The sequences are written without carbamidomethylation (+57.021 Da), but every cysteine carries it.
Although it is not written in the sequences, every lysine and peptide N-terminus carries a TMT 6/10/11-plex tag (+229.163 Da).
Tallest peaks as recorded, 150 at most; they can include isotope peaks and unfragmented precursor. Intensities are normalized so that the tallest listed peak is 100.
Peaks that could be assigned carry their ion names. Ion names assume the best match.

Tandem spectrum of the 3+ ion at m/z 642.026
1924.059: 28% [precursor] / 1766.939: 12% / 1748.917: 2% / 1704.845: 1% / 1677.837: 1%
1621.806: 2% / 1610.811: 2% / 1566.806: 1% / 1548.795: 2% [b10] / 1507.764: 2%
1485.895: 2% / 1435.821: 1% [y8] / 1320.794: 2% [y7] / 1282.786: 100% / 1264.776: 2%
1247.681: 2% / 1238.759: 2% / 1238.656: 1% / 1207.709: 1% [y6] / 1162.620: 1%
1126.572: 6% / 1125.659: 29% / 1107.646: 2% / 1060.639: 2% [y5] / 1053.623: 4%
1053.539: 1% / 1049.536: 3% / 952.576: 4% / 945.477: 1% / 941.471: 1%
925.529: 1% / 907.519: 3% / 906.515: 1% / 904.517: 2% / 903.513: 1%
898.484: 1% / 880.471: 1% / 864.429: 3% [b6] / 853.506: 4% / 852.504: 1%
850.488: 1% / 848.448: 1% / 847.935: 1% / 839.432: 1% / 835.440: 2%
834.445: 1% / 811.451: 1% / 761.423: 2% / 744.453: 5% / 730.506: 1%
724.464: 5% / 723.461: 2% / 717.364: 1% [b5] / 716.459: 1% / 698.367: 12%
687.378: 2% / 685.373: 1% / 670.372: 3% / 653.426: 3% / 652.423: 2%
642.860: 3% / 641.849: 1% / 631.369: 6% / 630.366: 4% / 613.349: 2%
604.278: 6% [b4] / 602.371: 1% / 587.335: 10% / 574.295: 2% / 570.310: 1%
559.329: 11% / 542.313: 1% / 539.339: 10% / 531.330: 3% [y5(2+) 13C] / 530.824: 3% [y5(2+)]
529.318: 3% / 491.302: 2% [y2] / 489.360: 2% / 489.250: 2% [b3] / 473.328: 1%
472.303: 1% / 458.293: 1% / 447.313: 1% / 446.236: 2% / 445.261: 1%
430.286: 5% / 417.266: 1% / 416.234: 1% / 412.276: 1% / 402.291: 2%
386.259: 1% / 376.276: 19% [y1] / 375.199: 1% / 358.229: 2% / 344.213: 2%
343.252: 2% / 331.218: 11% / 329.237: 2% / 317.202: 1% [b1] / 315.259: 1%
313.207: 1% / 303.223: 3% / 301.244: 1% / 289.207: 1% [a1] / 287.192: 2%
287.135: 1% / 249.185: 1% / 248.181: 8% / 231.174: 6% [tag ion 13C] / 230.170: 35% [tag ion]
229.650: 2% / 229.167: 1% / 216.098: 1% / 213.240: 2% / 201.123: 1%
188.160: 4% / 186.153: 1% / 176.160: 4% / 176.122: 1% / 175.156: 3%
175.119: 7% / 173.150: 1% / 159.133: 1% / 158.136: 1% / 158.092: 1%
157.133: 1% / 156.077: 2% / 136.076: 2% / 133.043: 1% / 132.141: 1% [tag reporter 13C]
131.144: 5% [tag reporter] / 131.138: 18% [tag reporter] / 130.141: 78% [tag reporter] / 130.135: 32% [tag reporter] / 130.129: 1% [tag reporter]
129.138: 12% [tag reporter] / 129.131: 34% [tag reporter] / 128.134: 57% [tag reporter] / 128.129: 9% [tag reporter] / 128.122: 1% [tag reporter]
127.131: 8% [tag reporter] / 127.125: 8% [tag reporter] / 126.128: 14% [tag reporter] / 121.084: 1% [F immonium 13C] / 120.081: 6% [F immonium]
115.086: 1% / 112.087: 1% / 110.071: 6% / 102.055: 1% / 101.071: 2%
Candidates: {"SGDDLFPKDDK": 0.90}
Formula: C77[13C]12H141N16[15N]3O27 | Theoretical neutral mass: 1923.0558 Da | Explained intensity: 50% | Cleavages seen: 7 of 10 | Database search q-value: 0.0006 | Species: Homo sapiens

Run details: This one is from Homo sapiens. Conditions of this sample: material: esophageal biopsy; multiplexed: Barrett's esophagus, paired adjacent normal and non-Barrett's control biopsies. The protein sample was treated with trypsin for digestion. The spectra were recorded on Q Exactive HF-X. Fragment m/z values are singly charged equivalents where a charge could be assigned, and as recorded otherwise.